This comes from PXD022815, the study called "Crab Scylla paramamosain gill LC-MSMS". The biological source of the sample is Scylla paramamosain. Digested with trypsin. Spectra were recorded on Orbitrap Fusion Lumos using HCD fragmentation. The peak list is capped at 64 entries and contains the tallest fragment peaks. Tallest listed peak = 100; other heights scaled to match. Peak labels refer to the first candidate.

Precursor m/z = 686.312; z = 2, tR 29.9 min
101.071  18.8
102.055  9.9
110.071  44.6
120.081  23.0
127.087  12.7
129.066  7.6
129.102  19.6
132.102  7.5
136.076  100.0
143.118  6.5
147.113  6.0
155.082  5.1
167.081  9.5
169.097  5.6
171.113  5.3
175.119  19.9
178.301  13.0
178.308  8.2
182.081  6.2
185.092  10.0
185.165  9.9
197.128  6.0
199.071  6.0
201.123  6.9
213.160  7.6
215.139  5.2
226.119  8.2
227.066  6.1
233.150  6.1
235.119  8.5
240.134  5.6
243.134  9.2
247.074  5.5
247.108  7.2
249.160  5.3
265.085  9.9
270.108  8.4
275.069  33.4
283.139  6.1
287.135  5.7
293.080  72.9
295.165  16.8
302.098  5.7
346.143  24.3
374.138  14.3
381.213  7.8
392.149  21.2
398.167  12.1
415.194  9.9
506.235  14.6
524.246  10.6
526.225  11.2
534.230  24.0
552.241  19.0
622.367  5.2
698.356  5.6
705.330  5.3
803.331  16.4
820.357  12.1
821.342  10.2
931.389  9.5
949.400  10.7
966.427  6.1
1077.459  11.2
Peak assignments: 132.10 -> y1+, 295.17 -> y2+, 302.10 -> b3+, 552.24 -> b5+, 821.34 -> b8+, 949.40 -> b9+, 1077.46 -> b10+, 227.07 -> b2-H2O+, 534.23 -> b5-H2O+, 803.33 -> b8-H2O+, 931.39 -> b9-H2O+, 102.06 -> a1+, 524.25 -> a5+, 270.11 -> internal PGD, 398.17 -> internal PGDQ, 526.23 -> internal PGDQQ, 101.07 -> immonium Q, 110.07 -> immonium H, 136.08 -> immonium Y
Best hit: EDGLHPGDQQYL, probability 0.99
PTMs: none
Formula: C59H86N16O22
Calculated monoisotopic mass: 1370.6103 Da
Bond coverage: 6 of 11
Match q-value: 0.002
Observed mass: 1370.609 Da
Cleavage: one end was not made by the enzyme